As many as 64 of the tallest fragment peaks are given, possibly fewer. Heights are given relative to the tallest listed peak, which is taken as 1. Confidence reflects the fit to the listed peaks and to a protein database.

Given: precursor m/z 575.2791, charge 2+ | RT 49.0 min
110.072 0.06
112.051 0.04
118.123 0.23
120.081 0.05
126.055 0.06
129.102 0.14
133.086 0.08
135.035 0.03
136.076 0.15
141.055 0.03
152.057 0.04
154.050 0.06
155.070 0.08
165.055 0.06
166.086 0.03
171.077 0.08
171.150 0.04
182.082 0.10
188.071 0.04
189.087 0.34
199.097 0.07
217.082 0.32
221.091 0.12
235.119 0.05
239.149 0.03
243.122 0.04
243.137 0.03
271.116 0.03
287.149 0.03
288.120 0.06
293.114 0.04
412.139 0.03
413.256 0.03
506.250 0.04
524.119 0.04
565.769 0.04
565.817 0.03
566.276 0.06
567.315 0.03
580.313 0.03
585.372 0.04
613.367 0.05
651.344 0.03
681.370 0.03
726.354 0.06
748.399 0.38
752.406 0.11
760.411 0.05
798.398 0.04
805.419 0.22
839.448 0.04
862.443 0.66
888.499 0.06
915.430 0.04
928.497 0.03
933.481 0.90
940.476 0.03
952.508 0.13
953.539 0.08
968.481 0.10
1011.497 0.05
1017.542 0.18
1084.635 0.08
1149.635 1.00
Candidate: SEAGGPARLEY
Confidence: confident, 99%
Mods: none
Mass error: -2.2 ppm
Share of listed intensity explained: 48%
Backbone bonds with an ion: 8 of 10
Species: Homo sapiens
Neutral mass: 1148.544 Da
Order taken from the database: S1-E2, L9-E10
Peak assignments: 182.082 y1; 580.313 y4; 651.344 y5; 748.399 y6; 805.419 y7; 862.443 y8; 933.481 y9; 217.082 b2; 288.120 b3; 726.354 b8; 968.481 b10; 293.114 y2-H2O; 189.087 a2; 566.276 precursor-H2O²⁺; 243.137 internal LE; 136.076 imm Y

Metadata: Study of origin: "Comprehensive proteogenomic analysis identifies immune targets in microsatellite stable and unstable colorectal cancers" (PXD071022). The sample analysed here came from Homo sapiens. Experimental condition: material: primary tumor tissue (sigmoid colon); clinical group: colon adenocarcinoma; extract: HLA class I peptides (W6/32 immunoprecipitation). The experiment did not involve protease digestion of the sample. Instrument for these spectra: Orbitrap Ascend.